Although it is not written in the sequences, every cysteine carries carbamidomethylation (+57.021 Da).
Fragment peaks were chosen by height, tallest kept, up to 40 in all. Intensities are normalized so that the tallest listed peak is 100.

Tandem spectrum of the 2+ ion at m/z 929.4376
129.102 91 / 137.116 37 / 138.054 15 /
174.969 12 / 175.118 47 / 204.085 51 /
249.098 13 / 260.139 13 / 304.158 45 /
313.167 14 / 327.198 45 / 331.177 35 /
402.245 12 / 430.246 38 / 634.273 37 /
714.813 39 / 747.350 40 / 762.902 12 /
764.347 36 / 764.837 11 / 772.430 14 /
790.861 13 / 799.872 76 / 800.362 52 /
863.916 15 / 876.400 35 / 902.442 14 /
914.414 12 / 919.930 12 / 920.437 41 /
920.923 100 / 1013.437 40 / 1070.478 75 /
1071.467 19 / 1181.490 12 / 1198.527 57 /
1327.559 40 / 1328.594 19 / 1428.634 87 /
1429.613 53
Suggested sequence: MKAVTEQGHELSNEER (99%)
Monoisotopic mass: 1856.8687 Da
Matched intensity: 65%
Cleavages seen: 13 of 15
From protein: 14-3-3 protein beta/alpha (YWHAB, P31946)
Taxon: Homo sapiens
Residues whose order the peaks leave open: S12-E14
Fragment annotation: 175.12: y1; 260.14: b2; 304.16: y2; 313.17: b3-H2O; 331.18: b3; 430.25: b4; 634.27: y5; 714.81: y12++; 747.35: y6; 764.35: y13++; 790.86: y14-H2O++; 799.87: y14++; 863.92: y15++; 876.40: y7; 920.44: precursor-H2O++; 920.92: precursor-NH3++; 1013.44: y8; 1070.48: y9; 1181.49: y10-NH3; 1198.53: y10; 1327.56: y11; 1428.63: y12

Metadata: The sample originates from Homo sapiens. Sample conditions: material: cell lysate; method: SILAC, Q Exactive; silac pair: MCF-10A vs MCF-7. Fragmentation by HCD.